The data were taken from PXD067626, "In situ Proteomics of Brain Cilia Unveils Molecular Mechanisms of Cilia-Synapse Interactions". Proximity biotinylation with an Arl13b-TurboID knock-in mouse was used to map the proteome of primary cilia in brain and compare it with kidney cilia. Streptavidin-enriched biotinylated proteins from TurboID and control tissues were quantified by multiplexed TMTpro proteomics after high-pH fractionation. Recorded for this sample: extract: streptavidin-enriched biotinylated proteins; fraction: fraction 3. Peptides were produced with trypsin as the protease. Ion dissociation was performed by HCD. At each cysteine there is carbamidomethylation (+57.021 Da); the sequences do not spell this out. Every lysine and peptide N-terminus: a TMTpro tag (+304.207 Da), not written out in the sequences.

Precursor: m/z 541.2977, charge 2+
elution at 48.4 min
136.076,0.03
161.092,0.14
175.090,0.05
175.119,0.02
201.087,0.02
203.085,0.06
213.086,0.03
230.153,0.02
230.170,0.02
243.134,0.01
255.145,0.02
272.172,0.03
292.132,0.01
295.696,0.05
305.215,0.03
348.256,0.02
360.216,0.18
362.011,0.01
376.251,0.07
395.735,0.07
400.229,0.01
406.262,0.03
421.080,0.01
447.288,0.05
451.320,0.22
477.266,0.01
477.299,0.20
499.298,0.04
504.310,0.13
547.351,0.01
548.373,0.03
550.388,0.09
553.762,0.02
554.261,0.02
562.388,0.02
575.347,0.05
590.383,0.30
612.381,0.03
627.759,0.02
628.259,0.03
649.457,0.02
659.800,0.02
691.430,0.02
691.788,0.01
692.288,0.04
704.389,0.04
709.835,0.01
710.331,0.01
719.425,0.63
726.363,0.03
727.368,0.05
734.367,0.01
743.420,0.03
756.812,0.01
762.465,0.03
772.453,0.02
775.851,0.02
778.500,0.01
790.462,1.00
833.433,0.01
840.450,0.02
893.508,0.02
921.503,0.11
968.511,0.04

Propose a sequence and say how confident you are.
TAIEAMAA (high)

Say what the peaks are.
161.092 (y2+); 292.132 (y3+); 406.262 (b1+); 477.299 (b2+); 590.383 (b3+); 719.425 (b4+); 790.462 (b5+); 921.503 (b6+); 772.453 (b5-H2O+); 562.388 (a3+); 691.430 (a4+); 762.465 (a5+); 893.508 (a6+); 175.090 (AM-CO internal); 201.087 (EA internal); 203.085 (AM internal); 243.134 (IE internal); 305.215 (tag ion)

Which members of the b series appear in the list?
b1, b2, b3, b4, b5 and b6.

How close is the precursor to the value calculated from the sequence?
The calculated value is m/z 541.2978, and the resulting error is -0.1 ppm.

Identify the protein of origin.
Methylmalonyl-CoA mutase, mitochondrial (Mmut, P16332), residues 368 to 375.

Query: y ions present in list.
y2 and y3.